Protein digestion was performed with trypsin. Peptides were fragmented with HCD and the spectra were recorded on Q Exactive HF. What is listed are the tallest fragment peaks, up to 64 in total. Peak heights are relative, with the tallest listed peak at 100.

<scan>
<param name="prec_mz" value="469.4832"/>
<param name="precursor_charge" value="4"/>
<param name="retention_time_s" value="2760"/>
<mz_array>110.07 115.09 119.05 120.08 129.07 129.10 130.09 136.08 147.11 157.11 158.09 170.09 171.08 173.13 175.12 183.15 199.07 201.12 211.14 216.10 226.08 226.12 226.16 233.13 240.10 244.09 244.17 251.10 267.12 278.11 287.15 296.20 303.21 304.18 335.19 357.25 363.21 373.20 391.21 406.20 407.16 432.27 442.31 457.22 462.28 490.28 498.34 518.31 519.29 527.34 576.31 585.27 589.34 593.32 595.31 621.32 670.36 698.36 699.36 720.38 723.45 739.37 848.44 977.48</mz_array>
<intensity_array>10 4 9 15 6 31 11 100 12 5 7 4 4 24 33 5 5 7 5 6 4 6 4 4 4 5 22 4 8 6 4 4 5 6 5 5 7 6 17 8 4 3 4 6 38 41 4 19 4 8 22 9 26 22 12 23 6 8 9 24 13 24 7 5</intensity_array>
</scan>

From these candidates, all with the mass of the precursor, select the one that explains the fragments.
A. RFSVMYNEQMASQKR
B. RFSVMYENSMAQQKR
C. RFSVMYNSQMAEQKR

A: RFSVMYNEQMASQKR.

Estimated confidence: confident
Peaks accounted for: 120.08 imm F, 136.08 imm Y, 157.11 y(1)-H2O, 158.09 y(1)-NH3, 175.12 y(1), 216.10 int. SQ, 226.08 int. NE-H2O, 244.09 int. NE, 278.11 int. YN, 287.15 b(2)-NH3, 303.21 y(2), 304.18 b(2), 363.21 a(3), 373.20 b(3)-H2O, 391.21 b(3), 407.16 int. YNE, 462.28 a(4), 490.28 b(4), 518.31 y(4), 589.34 y(5), 593.32 a(5), 621.32 b(5), 720.38 y(6), 848.44 y(7), 977.48 y(8)